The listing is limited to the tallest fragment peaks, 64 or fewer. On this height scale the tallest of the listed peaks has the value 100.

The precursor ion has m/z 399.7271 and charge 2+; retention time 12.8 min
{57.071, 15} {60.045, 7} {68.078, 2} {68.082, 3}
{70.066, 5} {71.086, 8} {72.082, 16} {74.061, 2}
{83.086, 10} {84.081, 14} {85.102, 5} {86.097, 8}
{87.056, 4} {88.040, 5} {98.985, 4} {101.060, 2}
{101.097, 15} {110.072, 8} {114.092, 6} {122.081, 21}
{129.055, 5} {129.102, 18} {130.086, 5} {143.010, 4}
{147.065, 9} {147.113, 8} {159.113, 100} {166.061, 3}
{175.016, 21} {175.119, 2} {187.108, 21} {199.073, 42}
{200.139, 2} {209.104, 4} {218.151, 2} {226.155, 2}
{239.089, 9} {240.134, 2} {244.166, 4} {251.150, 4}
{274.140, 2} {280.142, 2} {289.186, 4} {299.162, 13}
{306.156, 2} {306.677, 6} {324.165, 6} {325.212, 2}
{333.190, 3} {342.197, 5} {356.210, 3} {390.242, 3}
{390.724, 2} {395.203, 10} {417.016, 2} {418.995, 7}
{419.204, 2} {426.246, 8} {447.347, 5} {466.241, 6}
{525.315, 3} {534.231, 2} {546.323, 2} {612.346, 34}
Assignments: 147.113 [y1], 218.151 [y2], 289.186 [y3], 426.246 [y4], 525.315 [y5], 612.346 [y6], 306.677 [y6^2+], 356.210 [y7^2+], 187.108 [b2], 274.140 [b3], 129.102 [y1-18], 130.086 [y1-17], 200.139 [y2-18], 60.045 [a1], 159.113 [a2], 390.724 [precursor-18^2+], 209.104 [internal HA], 280.142 [internal HAA], 306.156 [internal SVH-18], 324.165 [internal SVH], 395.203 [internal SVHA], 72.082 [imm. V], 84.081 [imm. K-17], 110.072 [imm. H]
Ranking:
#1 SVSVHAAK | almost certain
Mods: none
Chemical formula: C34H59N11O11
Precursor mass error: +0.1 ppm
Matched intensity: 51%
Precursor neutral mass: 797.440 Da
Specificity: one end was not made by the enzyme
Order not shown by the fragments: none

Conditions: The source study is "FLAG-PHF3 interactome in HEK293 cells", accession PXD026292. Sample species: Homo sapiens. Conditions of this sample: strain: HEK293T; material: cells (anti-FLAG immunoprecipitate); time: 48 h after transfection. Digestion: trypsin. Which instrument and fragmentation? Q Exactive and HCD.